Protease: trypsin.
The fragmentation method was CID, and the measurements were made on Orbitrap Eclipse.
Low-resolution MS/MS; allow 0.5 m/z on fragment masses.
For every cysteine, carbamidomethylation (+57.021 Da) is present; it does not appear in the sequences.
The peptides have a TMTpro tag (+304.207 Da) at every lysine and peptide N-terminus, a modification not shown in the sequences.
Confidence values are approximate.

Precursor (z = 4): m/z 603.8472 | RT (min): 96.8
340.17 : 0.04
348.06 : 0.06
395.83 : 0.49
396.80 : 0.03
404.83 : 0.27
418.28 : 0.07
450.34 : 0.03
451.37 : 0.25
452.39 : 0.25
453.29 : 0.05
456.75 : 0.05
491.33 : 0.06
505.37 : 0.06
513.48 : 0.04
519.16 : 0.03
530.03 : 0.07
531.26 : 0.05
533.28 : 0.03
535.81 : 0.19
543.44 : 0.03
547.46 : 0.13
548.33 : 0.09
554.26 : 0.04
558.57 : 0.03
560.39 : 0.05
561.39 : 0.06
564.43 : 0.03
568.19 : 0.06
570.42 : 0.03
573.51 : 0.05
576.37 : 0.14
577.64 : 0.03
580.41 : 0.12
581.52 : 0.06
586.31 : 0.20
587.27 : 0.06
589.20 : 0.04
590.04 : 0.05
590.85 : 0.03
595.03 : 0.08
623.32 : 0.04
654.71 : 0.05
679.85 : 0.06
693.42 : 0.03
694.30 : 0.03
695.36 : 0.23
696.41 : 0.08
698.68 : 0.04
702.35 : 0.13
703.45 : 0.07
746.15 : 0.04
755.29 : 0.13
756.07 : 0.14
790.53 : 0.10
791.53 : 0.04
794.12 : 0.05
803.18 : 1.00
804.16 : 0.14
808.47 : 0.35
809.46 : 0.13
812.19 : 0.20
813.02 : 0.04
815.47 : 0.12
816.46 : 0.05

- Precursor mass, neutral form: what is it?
  Take the m/z, subtract 1.00728, multiply what remains by 4, and you get 2411.360 Da.

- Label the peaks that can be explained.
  [(451.37, "y1+"), (580.41, "y2+"), (693.42, "y3+"), (790.53, "y4+"), (395.83, "y4++"), (452.39, "y5++"), (803.18, "y11++"), (695.36, "b3+"), (808.47, "b4+"), (755.29, "b10++"), (812.19, "b11++"), (696.41, "b3+ 13C"), (809.46, "b4+ 13C")]

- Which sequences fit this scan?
  NEFIPTNFEILPLEK
Match probability: 0.99

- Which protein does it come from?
  Insulin-degrading enzyme (IDE, P14735), residues 528 to 542.

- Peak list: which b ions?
  b3, b4, b10 and b11.

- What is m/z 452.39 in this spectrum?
  The m/z 452.39 peak is y5++, meaning the last 5 residues (LPLEK), charge 2+.